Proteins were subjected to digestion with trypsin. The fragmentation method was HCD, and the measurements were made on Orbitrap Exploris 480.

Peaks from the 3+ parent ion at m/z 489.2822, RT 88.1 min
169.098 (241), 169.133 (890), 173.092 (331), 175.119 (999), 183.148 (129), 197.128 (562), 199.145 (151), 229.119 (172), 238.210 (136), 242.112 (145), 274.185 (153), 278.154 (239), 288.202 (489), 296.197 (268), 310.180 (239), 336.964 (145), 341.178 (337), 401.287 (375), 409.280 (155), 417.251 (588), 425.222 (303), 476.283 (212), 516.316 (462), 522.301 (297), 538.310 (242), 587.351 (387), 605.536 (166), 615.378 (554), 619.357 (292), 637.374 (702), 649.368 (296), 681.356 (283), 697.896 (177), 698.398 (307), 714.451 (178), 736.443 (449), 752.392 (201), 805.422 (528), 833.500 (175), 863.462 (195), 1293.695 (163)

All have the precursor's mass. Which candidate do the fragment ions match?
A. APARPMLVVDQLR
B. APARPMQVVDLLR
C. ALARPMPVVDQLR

The answer is B, APARPMQVVDLLR. Matched b and y ions stand at 5 for A, 10 for B and 3 for C.

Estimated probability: 0.99
Peak identities: b2 169.10; y1 175.12; y2 288.20; y3 401.29; y4 516.32; y5 615.38; y11++ 649.37; y12++ 697.90; y6 714.45; b7 752.39